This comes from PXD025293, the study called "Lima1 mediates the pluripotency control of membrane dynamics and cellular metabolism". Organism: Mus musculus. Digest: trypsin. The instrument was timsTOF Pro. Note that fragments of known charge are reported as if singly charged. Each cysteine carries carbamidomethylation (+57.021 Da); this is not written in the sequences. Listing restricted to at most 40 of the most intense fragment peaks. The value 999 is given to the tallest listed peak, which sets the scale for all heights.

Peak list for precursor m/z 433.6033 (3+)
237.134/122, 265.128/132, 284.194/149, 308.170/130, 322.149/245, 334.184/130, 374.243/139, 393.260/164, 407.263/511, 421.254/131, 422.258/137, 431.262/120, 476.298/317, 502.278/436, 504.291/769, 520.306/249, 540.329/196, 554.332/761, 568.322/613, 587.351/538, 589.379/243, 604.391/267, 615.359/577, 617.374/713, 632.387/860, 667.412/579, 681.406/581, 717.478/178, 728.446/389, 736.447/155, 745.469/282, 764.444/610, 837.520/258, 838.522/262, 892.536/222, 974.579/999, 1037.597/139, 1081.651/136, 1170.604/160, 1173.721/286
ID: KPVHGLIFLFK (0.99)
PTMs: none
Chemical formula: C66H103N15O12
Theoretical neutral mass: 1297.7911 Da
Intensity explained: 65%
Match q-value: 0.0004
Source protein: Ubiquitin carboxyl-terminal hydrolase isozyme L5 (Uchl5, Q9WUP7)
Location: 47-57
Measured neutral mass: 1297.788 Da
Termini: one end was not made by the enzyme
Residues whose order the peaks leave open: K1-V3, G5-L6, L9-K11
Annotation: 237.134 is int VH, 284.194 is int GLI, 308.170 is int HGL, 334.184 is int PVH, 374.243 is int LIF, 407.263 is y3, 421.254 is int HGLI, 431.262 is int GLIF, 502.278 is b5-NH3, 504.291 is int PVHGL, 554.332 is y4, 604.391 is a6, 615.359 is b6-NH3, 617.374 is int PVHGLI, 632.387 is b6, 667.412 is y5, 717.478 is a7, 728.446 is b7-NH3, 745.469 is b7, 837.520 is y7, 838.522 is y7 iso1, 892.536 is b8, 974.579 is y8